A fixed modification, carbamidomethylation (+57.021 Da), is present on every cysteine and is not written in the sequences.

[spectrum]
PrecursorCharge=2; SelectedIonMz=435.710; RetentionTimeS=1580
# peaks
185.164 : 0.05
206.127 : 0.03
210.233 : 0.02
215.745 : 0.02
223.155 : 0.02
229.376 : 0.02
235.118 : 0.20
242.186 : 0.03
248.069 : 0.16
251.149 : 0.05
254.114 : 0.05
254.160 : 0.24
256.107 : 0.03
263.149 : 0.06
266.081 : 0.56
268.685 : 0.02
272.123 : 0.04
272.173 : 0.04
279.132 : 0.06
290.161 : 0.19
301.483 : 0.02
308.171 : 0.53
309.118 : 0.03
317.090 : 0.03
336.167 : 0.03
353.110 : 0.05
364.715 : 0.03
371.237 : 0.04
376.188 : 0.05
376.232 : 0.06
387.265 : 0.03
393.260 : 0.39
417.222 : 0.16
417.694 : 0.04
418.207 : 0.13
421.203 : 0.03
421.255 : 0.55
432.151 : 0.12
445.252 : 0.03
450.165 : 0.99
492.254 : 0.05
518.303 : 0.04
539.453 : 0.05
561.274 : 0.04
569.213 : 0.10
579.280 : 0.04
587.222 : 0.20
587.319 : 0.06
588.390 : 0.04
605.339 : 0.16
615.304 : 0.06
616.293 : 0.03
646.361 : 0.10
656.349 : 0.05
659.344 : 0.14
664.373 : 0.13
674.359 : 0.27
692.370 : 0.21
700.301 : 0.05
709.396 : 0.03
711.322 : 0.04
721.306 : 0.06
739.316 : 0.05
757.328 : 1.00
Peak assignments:
m/z 757.328: y7
m/z 450.165: y4
m/z 266.081: y2
m/z 421.255: b4
m/z 308.171: internal GIH
m/z 393.260: a4
m/z 674.359: b7-18
m/z 692.370: b7
m/z 235.118: internal HP
m/z 587.222: y5
m/z 248.069: y2-18
m/z 605.339: b6
m/z 664.373: a7
m/z 432.151: y4-18
m/z 569.213: y5-18
m/z 587.319: b6-18
m/z 739.316: y7-18
m/z 353.110: y3
m/z 700.301: y6
m/z 254.114: internal PSS-18
m/z 251.149: internal IH
m/z 272.123: internal PSS
m/z 518.303: b5
m/z 223.155: internal IH-28
Possible peptides:
1. LGIHPSSC	99%
Modifications: only the fixed ones | Molecular formula: C36H59N11O12S | Calculated mass: 869.4065 Da | Matched intensity: 73% | Backbone bonds with an ion: 7 of 7 | Protein: L-lactate dehydrogenase B chain (LDHB, P07195) | Residues: 179-186 | Organism: Homo sapiens | Residues the ladder does not order: none

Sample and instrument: Source organism: Homo sapiens. The sample: material: exosomes (extracellular vesicles) from AML blasts; clinical group: acute myeloid leukemia; method: LC-MS/MS, Q Exactive. For these spectra the fragmentation method was HCD.